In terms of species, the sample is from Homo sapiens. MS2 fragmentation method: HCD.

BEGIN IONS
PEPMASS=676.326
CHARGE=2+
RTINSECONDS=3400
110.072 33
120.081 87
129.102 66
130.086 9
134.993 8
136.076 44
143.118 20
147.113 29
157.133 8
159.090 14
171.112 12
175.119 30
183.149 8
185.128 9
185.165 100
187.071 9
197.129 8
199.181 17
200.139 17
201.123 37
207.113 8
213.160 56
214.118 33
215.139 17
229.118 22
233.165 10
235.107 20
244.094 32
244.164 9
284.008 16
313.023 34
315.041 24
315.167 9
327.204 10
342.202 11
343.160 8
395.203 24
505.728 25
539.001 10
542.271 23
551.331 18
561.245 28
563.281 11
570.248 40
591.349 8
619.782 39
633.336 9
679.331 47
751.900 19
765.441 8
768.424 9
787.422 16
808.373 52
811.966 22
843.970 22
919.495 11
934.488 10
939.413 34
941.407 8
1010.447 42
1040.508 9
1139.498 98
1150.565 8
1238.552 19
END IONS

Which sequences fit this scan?
IVEAMEHFGYR (prob. 99%)

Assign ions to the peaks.
y1 = 175.119; y3 = 395.203; y4 = 542.271; y5 = 679.331; y6 = 808.373; y7 = 939.413; y8 = 1010.447; y8 2+ = 505.728; y9 = 1139.498; y9 2+ = 570.248; y10 = 1238.552; y10 2+ = 619.782; b2 = 213.160; b3 = 342.202; y9-H2O 2+ = 561.245; a2 = 185.165; internal-VE-CO = 201.123; internal-VE = 229.118; imm(H) = 110.072; imm(F) = 120.081; imm(Y) = 136.076

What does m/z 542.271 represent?
m/z 542.271 = y4; the last 4 residues (FGYR), charge 1+.

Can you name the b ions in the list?
b2 and b3.